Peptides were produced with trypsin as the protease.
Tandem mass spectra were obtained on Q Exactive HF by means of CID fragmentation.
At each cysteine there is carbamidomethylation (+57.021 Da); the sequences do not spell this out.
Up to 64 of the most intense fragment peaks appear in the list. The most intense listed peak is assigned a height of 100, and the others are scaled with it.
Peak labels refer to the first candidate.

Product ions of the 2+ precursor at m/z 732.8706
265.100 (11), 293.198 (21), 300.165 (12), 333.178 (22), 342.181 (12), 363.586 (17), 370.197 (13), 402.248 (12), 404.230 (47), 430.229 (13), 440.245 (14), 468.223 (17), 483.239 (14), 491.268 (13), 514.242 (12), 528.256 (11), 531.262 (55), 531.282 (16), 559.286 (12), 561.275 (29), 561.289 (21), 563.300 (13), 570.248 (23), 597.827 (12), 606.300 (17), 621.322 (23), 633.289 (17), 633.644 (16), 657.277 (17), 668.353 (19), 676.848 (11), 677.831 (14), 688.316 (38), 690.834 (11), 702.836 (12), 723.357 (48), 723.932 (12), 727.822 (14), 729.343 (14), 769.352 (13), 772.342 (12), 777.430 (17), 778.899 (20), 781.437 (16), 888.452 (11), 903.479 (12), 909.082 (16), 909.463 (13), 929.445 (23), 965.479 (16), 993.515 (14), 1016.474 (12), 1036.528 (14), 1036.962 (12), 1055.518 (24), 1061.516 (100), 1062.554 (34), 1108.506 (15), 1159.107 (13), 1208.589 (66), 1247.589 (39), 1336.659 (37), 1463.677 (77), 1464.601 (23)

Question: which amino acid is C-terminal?
Lysine (K).

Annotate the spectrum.
| m/z | ion |
|---|---|
| 333.178 | y3 |
| 404.230 | b3 |
| 430.229 | y4 |
| 531.262 | y9 2+ |
| 688.316 | y6 |
| 729.343 | internal-PLYEEP |
| 777.430 | b6 |
| 1061.516 | y9 |
| 1208.589 | y10 |
| 1247.589 | b10 |

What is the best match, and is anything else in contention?
KQFPLYEEPDAK
Confidence: confident
Next best: none found

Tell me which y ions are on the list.
y3, y4, y6, y9 and y10.

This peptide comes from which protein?
A-kinase anchor protein 8 (Akap8, Q9DBR0), residues 303 to 314.